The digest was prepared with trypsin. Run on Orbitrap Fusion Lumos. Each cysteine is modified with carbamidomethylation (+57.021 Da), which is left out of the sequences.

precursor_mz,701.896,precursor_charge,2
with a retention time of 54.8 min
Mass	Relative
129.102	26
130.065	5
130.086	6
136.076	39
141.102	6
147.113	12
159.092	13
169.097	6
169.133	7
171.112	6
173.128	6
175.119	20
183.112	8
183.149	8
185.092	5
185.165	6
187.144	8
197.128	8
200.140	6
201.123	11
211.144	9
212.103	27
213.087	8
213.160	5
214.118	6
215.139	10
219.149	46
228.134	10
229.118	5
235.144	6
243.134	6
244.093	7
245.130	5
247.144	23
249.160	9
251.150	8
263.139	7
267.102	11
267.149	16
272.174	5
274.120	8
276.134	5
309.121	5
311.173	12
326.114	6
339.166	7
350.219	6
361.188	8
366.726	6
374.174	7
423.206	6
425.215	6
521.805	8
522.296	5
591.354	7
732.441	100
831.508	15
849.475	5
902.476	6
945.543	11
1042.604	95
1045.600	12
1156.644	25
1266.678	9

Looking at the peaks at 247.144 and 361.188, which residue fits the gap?
Gap: 114.044 | Match: asparagine (N) | Residue mass: 114.043

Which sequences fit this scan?
FVNPNVPISFLR
Estimated confidence: secure, 99%

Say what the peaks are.
169.133: internal VP-CO; 173.128: internal IS-CO; 175.119: y1; 183.112: internal IS-H2O; 183.149: internal PI-CO; 197.128: internal VP; 201.123: internal IS; 211.144: internal PI; 212.103: internal NP; 214.118: internal VN; 219.149: a2; 247.144: b2; 311.173: internal VNP; 361.188: b3; 366.726: y6++; 425.215: internal VNPN; 521.805: y9++; 522.296: y4; 732.441: y6; 831.508: y7; 945.543: y8; 1042.604: y9; 1156.644: y10

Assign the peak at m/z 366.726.
The signal at m/z 366.726 corresponds to y6++, namely the last 6 residues (PISFLR), charge 2+.

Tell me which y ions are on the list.
y1, y4, y6, y7, y8, y9 and y10.